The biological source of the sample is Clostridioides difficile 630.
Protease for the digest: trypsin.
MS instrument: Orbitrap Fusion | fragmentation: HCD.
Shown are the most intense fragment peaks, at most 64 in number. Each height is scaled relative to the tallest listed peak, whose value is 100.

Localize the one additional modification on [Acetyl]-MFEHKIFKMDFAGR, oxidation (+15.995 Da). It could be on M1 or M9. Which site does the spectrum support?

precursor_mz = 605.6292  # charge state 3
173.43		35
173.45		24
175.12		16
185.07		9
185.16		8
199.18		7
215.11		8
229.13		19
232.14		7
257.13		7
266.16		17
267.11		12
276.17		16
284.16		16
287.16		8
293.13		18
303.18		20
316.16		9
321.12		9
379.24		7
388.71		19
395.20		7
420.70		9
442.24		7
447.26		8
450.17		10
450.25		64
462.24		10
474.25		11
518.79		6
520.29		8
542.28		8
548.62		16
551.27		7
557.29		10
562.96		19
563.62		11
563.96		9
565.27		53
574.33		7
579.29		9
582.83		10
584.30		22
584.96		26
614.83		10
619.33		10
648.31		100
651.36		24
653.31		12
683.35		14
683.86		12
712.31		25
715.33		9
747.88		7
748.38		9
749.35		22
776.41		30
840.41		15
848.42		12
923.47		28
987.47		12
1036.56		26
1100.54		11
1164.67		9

[Acetyl]-MFEHKIFKM[Oxidation]DFAGR, modified at M9. Supporting ion data: y11(2+) at 683.35, y6 at 712.31 and y7 at 840.41. Fit: M9, not M1.

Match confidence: very high
Peaks accounted for: 175.12 -> y1 | 215.11 -> y2-NH3 | 232.14 -> y2 | 293.13 -> a2 | 303.18 -> y3 | 321.12 -> b2 | 379.24 -> internal HKI | 388.71 -> y7-CH4SO(2+) | 395.20 -> internal EHK | 420.70 -> y7(2+) | 450.17 -> b3 | 450.25 -> y4 | 542.28 -> y9-NH3(2+) | 565.27 -> y5 | 582.83 -> y10-CH4SO(2+) | 584.30 -> parent-CH4SO(3+) | 614.83 -> y10(2+) | 648.31 -> y6-CH4SO | 651.36 -> y11-CH4SO(2+) | 683.35 -> y11(2+) | 712.31 -> y6 | 715.33 -> b5 | 747.88 -> y12(2+) | 748.38 -> y12(2+) isotope | 776.41 -> y7-CH4SO | 840.41 -> y7 | 923.47 -> y8-CH4SO | 987.47 -> y8 | 1100.54 -> y9